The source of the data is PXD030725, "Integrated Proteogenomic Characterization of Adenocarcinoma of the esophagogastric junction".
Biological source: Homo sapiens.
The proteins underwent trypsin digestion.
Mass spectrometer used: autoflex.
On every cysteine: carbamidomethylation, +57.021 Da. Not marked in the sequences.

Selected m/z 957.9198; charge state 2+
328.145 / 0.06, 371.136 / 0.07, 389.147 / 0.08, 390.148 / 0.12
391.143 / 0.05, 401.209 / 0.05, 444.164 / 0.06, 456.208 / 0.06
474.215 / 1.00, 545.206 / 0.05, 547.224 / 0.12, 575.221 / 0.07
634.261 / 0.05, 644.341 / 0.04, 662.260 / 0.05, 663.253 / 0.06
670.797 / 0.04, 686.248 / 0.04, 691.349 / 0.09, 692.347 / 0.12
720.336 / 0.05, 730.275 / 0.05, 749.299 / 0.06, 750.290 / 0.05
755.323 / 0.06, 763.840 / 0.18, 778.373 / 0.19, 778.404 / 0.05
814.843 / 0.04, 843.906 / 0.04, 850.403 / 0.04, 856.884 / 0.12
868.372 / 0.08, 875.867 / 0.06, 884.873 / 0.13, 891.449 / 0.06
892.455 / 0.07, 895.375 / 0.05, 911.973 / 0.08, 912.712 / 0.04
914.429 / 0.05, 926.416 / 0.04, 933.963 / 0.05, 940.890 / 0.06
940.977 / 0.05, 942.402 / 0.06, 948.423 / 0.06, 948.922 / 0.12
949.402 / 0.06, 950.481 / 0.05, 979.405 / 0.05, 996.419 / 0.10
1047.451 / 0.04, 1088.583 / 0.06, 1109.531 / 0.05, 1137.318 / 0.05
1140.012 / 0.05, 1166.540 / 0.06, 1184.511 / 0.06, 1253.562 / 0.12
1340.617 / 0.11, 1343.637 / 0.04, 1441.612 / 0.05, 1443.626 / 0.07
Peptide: DSWWSSGLQHEQPTEQ (secure)
Calculated monoisotopic mass: 1913.8180 Da
Error: +3.7 ppm
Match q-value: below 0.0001
From protein: Inositol 1,4,5-triphosphate receptor associated 1 (IRAG1, Q9Y6F6)
Organism: Homo sapiens
Explained peaks:
474.22 y4
763.84 y13++
884.87 b15++
948.92 precursor-H2O++
1253.56 y11
856.88 y14++
1340.62 y12
996.42 y8
868.37 y7
389.15 b3
371.14 b3-H2O
575.22 b4
456.21 y4-H2O
1166.54 y10
755.32 y13-NH3++
1184.51 b10
749.30 b6
875.87 b15-H2O++
949.40 precursor-NH3++
634.26 a5
979.41 y8-NH3
662.26 b5
1109.53 y9
1441.61 b12
670.80 y12++
1047.45 b9